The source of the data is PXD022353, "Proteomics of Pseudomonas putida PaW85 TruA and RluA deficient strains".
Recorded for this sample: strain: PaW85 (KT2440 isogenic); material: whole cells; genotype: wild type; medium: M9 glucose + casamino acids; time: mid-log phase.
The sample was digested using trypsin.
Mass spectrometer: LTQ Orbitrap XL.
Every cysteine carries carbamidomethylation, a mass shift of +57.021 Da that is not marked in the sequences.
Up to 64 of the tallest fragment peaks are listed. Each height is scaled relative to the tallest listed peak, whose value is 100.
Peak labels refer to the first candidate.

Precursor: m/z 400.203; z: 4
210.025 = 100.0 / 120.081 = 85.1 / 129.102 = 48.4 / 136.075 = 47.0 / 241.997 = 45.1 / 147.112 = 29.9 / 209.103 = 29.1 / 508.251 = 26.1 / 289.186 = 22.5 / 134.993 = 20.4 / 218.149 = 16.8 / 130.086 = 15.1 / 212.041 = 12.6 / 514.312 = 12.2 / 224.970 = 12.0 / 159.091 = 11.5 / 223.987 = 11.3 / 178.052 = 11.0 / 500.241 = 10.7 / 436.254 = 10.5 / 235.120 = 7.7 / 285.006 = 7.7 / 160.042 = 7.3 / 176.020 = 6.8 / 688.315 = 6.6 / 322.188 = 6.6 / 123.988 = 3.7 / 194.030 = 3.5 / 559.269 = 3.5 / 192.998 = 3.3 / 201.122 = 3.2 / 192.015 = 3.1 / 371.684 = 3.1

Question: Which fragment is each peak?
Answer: [(147.112, "y1+ +K"), (218.149, "y2+ +A"), (289.186, "y3+ +A"), (436.254, "y4+ +F"), (209.103, "b2+ +AH"), (322.188, "b3+ +L"), (508.251, "b5+ +AD"), (371.684, "b7++ +PH"), (500.241, "b9++ +WA"), (129.102, "y1-H2O+"), (130.086, "y1-NH3+"), (201.122, "y2-NH3+"), (235.120, "int. PH"), (120.081, "imm(F)"), (136.075, "imm(Y)"), (159.091, "imm(W)")]

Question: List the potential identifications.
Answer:
1) AHLADPHWAYFAAK - firm, 99%

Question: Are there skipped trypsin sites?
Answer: The peptide contains none.

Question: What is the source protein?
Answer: XenA (xenA, Q88NF7), residues 327 to 340.

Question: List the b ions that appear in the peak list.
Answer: b2, b3, b5, b7 and b9.

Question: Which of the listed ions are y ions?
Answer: y1, y2, y3 and y4.